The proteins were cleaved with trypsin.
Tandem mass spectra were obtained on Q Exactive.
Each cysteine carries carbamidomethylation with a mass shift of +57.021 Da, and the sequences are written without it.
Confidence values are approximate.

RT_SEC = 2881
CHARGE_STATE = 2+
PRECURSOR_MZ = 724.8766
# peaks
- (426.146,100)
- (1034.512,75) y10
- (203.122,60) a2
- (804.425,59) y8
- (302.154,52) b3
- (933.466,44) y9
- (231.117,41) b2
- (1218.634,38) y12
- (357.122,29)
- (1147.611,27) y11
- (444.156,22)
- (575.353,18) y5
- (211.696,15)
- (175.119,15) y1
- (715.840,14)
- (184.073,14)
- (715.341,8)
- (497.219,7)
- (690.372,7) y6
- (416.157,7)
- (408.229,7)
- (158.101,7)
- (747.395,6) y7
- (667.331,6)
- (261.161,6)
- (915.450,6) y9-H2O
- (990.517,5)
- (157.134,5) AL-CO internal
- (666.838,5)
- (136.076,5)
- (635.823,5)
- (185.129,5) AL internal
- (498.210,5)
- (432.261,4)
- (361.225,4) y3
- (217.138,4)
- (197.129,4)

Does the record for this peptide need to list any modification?
No reportable modification.

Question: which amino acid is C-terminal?
Residue: arginine (R).

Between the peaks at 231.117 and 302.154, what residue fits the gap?
The spacing of 71.037 matches alanine (A), whose residue mass is 71.037.

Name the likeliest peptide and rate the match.
1) MVALTEGGDLTVSR | firm

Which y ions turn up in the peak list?
y1, y3, y5, y6, y7, y8, y9, y10, y11 and y12.

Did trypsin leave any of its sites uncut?
No missed sites.

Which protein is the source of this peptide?
Uncharacterized protein (BruAb1_1798, Q57B70), residues 1574 to 1587.

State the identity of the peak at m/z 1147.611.
m/z 1147.611 is assigned as y11, that is, the last 11 residues (LTEGGDLTVSR), charge 1+.